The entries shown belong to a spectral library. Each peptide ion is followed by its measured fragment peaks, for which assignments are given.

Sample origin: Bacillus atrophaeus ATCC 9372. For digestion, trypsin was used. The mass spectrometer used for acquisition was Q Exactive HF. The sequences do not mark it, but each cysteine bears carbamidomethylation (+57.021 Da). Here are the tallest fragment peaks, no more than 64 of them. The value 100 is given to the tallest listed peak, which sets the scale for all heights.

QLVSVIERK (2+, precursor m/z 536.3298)
BEGIN PEAKS
1063.4718 [3%]
843.4509 [3%]
830.5079 [32%] = y7
731.4407 [39%] = y6
730.3623 [3%]
729.3559 [3%]
713.4241 [3%] = y6-H2O
702.4141 [6%]
644.4084 [11%] = y5
603.3419 [6%]
566.2961 [3%]
559.2781 [4%]
545.3401 [20%] = y4
527.3267 [39%] = y4-H2O
526.7741 [5%]
516.2622 [3%]
506.2489 [9%]
505.7541 [7%]
503.1060 [6%]
497.2411 [19%]
467.2221 [3%]
463.2763 [6%] = b8++
435.1983 [11%]
432.2546 [6%] = y3
429.0880 [4%]
417.2459 [3%]
415.7564 [6%] = y7++
415.0358 [30%]
411.2238 [5%] = b4-NH3
393.2115 [6%]
366.2230 [9%] = y6++
359.0274 [15%]
355.0689 [4%]
344.9760 [10%]
341.2179 [5%] = b3
338.1808 [3%]
324.1904 [6%] = b3-NH3
323.2068 [6%] = b3-H2O
303.2131 [6%] = y2
299.0609 [100%]
296.1950 [4%]
281.0493 [14%]
242.1491 [13%] = b2
239.0944 [9%]
224.1388 [17%] = b2-H2O
223.0629 [6%]
214.1544 [24%] = a2
197.1282 [14%]
196.1443 [13%]
187.1078 [3%]
175.1184 [8%]
167.0550 [20%]
159.1127 [4%]
149.0444 [11%]
147.1126 [4%] = y1
136.0751 [8%]
130.0867 [2%] = y1-NH3
129.1023 [19%] = y1-H2O
110.0713 [3%]
101.0713 [5%] = a1
91.0580 [3%]
86.0969 [9%] = Imm-L/I
84.0812 [21%] = Imm-K-NH3
84.0449 [5%] = Imm-E-H2O
END PEAKS
Est. probability: 0.99